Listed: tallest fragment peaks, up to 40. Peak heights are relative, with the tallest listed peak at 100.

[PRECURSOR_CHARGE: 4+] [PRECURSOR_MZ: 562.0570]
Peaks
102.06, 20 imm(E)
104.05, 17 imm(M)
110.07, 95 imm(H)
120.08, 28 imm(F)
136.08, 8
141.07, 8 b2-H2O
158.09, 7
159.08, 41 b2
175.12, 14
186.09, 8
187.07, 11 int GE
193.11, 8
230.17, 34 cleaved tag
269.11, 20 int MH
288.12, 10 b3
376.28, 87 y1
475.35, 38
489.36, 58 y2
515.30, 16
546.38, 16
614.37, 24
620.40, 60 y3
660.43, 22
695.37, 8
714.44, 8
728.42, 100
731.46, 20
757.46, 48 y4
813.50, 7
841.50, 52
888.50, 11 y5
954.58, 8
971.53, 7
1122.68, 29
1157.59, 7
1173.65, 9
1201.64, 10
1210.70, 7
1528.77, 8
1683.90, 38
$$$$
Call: TGEAFERPVTLGVMHMLK[TMT6plex] (highly likely, 90%)
Mods: a TMT 6/10/11-plex tag on K18; Monoisotopic mass: 2244.1962 Da; Precursor mass error: +1.2 ppm; Share of listed intensity explained: 53%; Precursor neutral mass: 2244.199 Da

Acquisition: The specimen is from Cupriavidus necator H16. Conditions of this sample: strain: H16; material: cells. Cleavage enzyme: trypsin. The mass spectrometer was Q Exactive. Fragments with a clear isotope pattern were recalculated as singly charged ions.